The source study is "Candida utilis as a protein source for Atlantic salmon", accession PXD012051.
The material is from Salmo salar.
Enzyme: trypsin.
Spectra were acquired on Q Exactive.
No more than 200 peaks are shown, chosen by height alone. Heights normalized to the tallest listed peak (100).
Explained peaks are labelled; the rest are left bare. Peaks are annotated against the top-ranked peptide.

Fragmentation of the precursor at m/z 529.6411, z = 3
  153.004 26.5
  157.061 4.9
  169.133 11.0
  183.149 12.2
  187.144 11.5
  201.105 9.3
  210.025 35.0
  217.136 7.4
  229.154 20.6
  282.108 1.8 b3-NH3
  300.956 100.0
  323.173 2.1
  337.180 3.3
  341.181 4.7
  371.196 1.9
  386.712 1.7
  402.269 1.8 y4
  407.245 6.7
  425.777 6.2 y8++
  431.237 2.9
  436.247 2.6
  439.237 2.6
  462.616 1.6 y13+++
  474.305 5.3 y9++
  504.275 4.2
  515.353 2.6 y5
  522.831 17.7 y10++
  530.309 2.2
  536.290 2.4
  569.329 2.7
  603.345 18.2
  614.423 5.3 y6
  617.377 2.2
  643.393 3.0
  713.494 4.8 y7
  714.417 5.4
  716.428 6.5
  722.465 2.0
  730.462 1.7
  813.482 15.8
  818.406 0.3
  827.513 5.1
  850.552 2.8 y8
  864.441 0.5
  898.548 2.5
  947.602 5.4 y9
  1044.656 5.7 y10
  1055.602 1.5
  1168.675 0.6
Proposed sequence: SNPMLPPHVVLAIAK - 90%
Mods: none; Formula: C73H123N19O18S; Bonds covered: 8 of 14; Neutral mass: 1585.901 Da; Order not fixed by the main ion series: S1-N2, P3-L5, A12-K15